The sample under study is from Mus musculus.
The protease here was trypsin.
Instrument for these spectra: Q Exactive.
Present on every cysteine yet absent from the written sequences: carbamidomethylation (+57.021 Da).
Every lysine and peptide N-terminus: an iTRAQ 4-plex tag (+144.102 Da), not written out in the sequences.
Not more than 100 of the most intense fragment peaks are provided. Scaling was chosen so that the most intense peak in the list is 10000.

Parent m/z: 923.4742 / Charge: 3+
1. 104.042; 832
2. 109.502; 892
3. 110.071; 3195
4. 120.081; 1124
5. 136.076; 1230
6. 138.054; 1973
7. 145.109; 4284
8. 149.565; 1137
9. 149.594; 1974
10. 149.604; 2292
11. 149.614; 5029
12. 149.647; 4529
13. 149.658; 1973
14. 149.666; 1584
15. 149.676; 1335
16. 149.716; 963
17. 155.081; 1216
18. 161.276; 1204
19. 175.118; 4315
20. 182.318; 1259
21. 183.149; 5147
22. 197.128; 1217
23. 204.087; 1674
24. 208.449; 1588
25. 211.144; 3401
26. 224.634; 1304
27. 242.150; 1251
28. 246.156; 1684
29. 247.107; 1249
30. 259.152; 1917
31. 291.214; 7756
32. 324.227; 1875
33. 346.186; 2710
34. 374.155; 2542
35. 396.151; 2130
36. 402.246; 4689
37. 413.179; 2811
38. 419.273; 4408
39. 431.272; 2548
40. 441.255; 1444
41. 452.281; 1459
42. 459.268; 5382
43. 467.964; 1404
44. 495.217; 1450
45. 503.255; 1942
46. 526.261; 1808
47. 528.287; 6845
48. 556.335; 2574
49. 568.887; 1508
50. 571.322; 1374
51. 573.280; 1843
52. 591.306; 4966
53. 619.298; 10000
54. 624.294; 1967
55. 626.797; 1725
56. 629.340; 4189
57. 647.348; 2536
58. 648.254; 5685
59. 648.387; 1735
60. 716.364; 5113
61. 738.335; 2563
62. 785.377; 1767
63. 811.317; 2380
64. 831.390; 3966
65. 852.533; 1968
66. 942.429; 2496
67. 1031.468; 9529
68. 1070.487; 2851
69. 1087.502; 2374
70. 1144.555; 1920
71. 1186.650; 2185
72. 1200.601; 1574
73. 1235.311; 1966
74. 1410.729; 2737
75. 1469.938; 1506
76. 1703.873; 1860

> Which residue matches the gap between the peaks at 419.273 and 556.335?
The residue mass of histidine (H) is 137.059, which matches the gap of 137.062.

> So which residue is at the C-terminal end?
That is lysine (K).

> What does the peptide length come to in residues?
Peptide length = 22 residues.

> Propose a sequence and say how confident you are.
{"NSLCPSGGNILTPLLQQDCHQK": 0.99}

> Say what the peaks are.
| m/z | ion |
|---|---|
| 110.071 | imm. H |
| 145.109 | whole tag |
| 259.152 | b(1) |
| 291.214 | y(1) |
| 324.227 | int. PLL |
| 346.186 | b(2) |
| 402.246 | y(2)-NH3 |
| 413.179 | int. PSGGN |
| 419.273 | y(2) |
| 431.272 | a(3) |
| 441.255 | b(3)-H2O |
| 459.268 | b(3) |
| 526.261 | int. PSGGNI |
| 556.335 | y(3) |
| 591.306 | a(4) |
| 619.298 | b(4) |
| 785.377 | b(6)-H2O |
| 831.390 | y(5) |
| 942.429 | y(6)-NH3 |
| 1031.468 | b(9) |
| 1070.487 | y(7)-NH3 |
| 1087.502 | y(7) |
| 1144.555 | b(10) |
| 1200.601 | y(8) |
| 1410.729 | y(10) |

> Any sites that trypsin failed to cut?
Zero.